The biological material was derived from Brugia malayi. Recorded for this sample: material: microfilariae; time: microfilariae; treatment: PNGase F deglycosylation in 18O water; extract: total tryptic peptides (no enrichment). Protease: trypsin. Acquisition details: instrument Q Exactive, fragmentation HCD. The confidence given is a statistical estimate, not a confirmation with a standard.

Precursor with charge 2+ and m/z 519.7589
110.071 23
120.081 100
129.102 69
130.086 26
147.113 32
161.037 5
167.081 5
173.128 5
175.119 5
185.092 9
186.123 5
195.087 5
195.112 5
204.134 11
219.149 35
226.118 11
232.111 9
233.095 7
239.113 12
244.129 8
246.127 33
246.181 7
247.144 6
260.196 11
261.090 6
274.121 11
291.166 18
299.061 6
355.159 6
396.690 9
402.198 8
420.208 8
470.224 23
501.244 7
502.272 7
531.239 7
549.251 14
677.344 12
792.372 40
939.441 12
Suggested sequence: VFDKEESGK, 99%
Modifications: none
Calculated monoisotopic mass: 1037.5029 Da
Intensity explained: 69%
Order taken from the database: none
Marked peaks: 147.11 -> y1; 204.13 -> y2; 291.17 -> y3; 420.21 -> y4; 549.25 -> y5; 677.34 -> y6; 792.37 -> y7; 396.69 -> y7++; 939.44 -> y8; 470.22 -> y8++; 247.14 -> b2; 129.10 -> y1-H2O; 130.09 -> y1-NH3; 186.12 -> y2-H2O; 402.20 -> y4-H2O; 531.24 -> y5-H2O; 219.15 -> a2; 244.13 -> int(DK); 120.08 -> immonium F